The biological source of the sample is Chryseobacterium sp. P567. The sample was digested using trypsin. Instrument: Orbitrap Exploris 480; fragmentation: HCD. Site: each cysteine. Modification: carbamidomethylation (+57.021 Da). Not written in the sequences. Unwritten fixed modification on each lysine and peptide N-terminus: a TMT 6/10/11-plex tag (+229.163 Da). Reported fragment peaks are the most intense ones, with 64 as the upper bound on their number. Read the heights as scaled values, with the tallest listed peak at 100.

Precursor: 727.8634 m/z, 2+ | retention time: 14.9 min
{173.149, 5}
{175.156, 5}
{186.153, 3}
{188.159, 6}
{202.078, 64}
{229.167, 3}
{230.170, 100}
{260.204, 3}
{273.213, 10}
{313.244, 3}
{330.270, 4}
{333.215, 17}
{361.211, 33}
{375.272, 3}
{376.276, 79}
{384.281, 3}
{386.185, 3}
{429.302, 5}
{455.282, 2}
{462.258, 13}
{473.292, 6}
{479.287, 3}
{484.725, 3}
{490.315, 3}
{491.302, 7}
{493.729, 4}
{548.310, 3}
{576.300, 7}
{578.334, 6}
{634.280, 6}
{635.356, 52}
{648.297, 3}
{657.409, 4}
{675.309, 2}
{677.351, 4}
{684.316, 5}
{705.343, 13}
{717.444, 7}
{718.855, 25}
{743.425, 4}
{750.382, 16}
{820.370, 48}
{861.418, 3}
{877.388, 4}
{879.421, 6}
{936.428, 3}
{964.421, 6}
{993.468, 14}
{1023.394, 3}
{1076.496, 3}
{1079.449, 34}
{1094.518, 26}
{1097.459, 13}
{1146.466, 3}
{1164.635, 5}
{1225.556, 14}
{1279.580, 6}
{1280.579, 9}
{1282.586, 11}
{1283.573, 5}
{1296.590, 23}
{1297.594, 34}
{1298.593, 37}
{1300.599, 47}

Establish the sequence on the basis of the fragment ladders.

Neutral precursor mass: 1453.712 Da, from m/z 727.8634 at charge 2+.

y ions in order from the C-terminus, measured from water plus a proton (19.018):
y1 376.276: +357.258 = K(+229.16)
y2 491.302: +115.026 = D
y3 578.334: +87.032 = S
y4 635.356: +57.022 = G
y5 750.382: +115.026 = D
y6 879.421: +129.039 = E
y7 993.468: +114.047 = N
y8 1094.518: +101.050 = T
Intact peptide (MH+) less the final y ion: 360.20 = M with the terminal +229.16

The b ions, taken from the N-terminus, build up from a proton (1.007):
b1 361.211: +360.204 = M with the terminal +229.16
b2 462.258: +101.047 = T
b3 576.300: +114.042 = N
b4 705.343: +129.043 = E
b5 820.370: +115.027 = D
b6 877.388: +57.018 = G
b7 964.421: +87.033 = S
b8 1079.449: +115.028 = D
Step from the final b ion to the whole peptide (MH+ - H2O): 357.26 = K(+229.16)

With a calculated mass of 1453.712 Da, MTNEDGSDK is the matched peptide.

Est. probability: 0.99
Fragment matches: [(376.276, "y1"), (491.302, "y2"), (578.334, "y3"), (635.356, "y4"), (750.382, "y5"), (879.421, "y6"), (993.468, "y7"), (1094.518, "y8"), (361.211, "b1"), (462.258, "b2"), (576.300, "b3"), (705.343, "b4"), (820.370, "b5"), (877.388, "b6"), (964.421, "b7"), (1079.449, "b8"), (473.292, "y2-H2O"), (861.418, "y6-H2O"), (1076.496, "y8-H2O"), (333.215, "a1"), (548.310, "a3"), (677.351, "a4"), (936.428, "a7"), (718.855, "prec-H2O^2"), (230.170, "tag ion")]